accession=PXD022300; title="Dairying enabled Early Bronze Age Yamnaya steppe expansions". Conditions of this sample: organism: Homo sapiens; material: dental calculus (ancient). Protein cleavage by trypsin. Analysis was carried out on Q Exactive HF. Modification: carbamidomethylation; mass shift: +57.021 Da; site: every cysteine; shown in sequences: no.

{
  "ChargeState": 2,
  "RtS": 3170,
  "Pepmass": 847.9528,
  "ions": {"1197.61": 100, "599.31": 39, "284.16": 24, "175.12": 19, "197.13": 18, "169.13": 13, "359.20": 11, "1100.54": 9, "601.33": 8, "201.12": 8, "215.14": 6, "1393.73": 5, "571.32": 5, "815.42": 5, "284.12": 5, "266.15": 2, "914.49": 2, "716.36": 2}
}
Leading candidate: LTSPVPGEVVDLQ[+0.9840]PSR - 95%
Modifications: deamidation on Q13; Elemental formula: C74H123N19O26; Monoisotopic mass: 1693.8887 Da; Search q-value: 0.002; Precursor neutral mass: 1693.891 Da; Order not shown by the fragments: L1-T2, P4-V5, G7-E8, L12-Q13, P14-S15
Annotated peaks:
  175.12 y1
  197.13 b2-H2O
  215.14 b2
  284.12 internal-PGE
  284.16 b3-H2O
  359.20 y3
  599.31 y11^2
  601.33 y5
  716.36 y6
  815.42 y7
  914.49 y8
  1100.54 y10
  1197.61 y11
  1393.73 y13